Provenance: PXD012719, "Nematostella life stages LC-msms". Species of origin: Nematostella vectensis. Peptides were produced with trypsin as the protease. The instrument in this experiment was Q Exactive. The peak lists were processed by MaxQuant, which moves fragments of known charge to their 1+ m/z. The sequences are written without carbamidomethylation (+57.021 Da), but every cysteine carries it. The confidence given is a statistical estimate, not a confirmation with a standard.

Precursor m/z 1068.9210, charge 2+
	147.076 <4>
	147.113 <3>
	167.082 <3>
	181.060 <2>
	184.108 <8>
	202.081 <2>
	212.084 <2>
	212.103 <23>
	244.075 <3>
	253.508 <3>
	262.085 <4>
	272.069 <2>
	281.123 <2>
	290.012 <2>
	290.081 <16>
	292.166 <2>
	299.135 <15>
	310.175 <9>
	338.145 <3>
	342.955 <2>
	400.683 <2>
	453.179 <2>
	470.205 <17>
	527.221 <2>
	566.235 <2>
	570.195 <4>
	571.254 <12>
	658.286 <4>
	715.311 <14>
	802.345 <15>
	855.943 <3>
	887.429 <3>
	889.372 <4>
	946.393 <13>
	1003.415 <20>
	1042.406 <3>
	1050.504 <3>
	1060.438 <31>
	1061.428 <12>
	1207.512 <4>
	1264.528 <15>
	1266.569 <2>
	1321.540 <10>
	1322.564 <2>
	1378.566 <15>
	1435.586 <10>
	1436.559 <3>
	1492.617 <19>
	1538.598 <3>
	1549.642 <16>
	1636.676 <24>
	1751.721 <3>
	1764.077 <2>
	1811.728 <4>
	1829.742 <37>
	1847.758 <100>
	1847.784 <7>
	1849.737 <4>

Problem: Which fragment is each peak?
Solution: 147.113 -> y1, 184.108 -> internal PN-CO, 202.081 -> internal NS, 212.103 -> internal PN, 262.085 -> a2, 272.069 -> b2-H2O, 281.123 -> internal PNS-H2O, 290.081 -> b2, 292.166 -> y2-H2O, 299.135 -> internal PNS, 310.175 -> y2, 453.179 -> y3-NH3, 470.205 -> y3, 570.195 -> b5-H2O, 571.254 -> y4, 658.286 -> y5, 715.311 -> y6, 802.345 -> y7, 889.372 -> y8, 946.393 -> y9, 1003.415 -> y10, 1060.438 -> y11, 1207.512 -> y12, 1264.528 -> y13, 1321.540 -> y14, 1378.566 -> y15, 1435.586 -> y16, 1492.617 -> y17, 1549.642 -> y18, 1636.676 -> y19, 1829.742 -> y21-H2O, 1847.758 -> y21

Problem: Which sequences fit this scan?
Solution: ECPNSGGGGGGFGGGSSGSTCYK - 0.99

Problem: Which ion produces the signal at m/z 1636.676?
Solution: Ion: y19. m/z: 1636.676. Corresponds to the last 19 residues (SGGGGGGFGGGSSGSTCYK), charge 1+.

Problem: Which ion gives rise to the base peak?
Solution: m/z: 1847.758 | Ion: y21 | Description: the last 21 residues (PNSGGGGGGFGGGSSGSTCYK), charge 1+

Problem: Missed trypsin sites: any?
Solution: Zero.